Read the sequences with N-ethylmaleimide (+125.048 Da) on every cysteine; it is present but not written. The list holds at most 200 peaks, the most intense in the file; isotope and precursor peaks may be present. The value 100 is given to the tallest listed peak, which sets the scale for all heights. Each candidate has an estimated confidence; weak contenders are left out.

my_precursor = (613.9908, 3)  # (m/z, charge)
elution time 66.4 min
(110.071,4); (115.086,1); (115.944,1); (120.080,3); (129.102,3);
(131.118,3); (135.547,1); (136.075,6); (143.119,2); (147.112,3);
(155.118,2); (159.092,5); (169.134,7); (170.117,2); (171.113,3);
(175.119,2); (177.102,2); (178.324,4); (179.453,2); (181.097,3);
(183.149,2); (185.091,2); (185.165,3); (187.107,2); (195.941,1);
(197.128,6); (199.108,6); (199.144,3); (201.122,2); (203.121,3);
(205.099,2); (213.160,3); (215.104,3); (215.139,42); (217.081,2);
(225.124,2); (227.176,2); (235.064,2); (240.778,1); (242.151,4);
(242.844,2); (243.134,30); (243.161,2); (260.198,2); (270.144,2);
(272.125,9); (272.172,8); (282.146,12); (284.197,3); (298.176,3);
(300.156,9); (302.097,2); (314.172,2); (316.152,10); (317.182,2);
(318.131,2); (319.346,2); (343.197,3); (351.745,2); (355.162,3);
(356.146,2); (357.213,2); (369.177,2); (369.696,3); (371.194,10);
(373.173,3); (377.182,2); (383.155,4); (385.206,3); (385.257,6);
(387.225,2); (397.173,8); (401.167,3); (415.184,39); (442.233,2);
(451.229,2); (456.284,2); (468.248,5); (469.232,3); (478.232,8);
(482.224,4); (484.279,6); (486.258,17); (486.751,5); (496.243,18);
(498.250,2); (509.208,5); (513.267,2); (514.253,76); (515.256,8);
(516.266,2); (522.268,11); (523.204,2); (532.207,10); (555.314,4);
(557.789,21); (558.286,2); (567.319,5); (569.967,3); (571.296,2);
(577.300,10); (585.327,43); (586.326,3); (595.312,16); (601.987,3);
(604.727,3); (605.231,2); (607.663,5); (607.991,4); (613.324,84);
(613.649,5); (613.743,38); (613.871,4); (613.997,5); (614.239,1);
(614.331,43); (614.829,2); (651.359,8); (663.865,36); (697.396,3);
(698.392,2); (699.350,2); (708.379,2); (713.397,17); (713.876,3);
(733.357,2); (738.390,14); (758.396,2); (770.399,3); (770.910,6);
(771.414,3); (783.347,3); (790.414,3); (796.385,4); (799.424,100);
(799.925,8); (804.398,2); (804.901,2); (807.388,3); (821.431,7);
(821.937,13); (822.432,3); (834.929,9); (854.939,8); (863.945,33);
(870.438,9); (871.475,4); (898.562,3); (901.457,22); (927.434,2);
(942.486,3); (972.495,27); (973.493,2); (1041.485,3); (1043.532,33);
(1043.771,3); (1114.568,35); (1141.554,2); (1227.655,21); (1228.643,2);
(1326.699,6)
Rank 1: LQ(deam)GDVVLAAAYSHELPR - 99%
Theoretical neutral mass: 1838.9527 Da | Mass error: -1.1 ppm | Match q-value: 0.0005 | Measured neutral mass: 1838.951 Da
Interpreted peaks: 110.071 H immonium, 136.075 Y immonium, 175.119 y1, 185.165 VL-CO internal, 187.107 DV-CO internal, 199.144 VV internal, 213.160 VL internal, 215.104 DV internal, 215.139 a2, 225.124 b2-H2O, 243.134 b2, 272.125 GDV internal, 272.172 y2, 282.146 b3-H2O, 284.197 VLA internal, 300.156 b3, 302.097 Q(deam)GD internal, 314.172 DVV internal, 317.182 y5-H2O(2+), 369.696 y6(2+), 371.194 GDVV internal, 377.182 AAAY internal, 385.257 y3, 397.173 b4-H2O, 401.167 Q(deam)GDV internal, 415.184 b4, 451.229 y7(2+), 478.232 y8-NH3(2+), 486.258 a5, 486.751 y8(2+), 496.243 b5-H2O, 513.267 y9-H2O(2+), 514.253 b5, 515.256 b5 isotope, 522.268 y9(2+), 557.789 y10(2+), 558.286 y10(2+) isotope, 595.312 b6-H2O, 613.997 prec(3+), 651.359 y5, 663.865 y12(2+), 713.397 y13(2+), 738.390 y6, 770.910 y14(2+), 771.414 y14(2+) isotope, 790.414 y15-H2O(2+), 799.424 y15(2+), 799.925 y15(2+) isotope, 854.939 y16-H2O(2+), 863.945 y16(2+), 901.457 y7, 972.495 y8, 973.493 y8 isotope, 1043.532 y9, 1114.568 y10, 1227.655 y11

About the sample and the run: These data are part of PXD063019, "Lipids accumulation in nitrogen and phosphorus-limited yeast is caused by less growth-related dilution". The study covers Yarrowia lipolytica and Rhodotorula toruloides. The sample: strain: IFO0880; material: cells; method: label-free data-dependent acquisition, Orbitrap Fusion Lumos. The proteins underwent trypsin digestion. Dissociation method: HCD.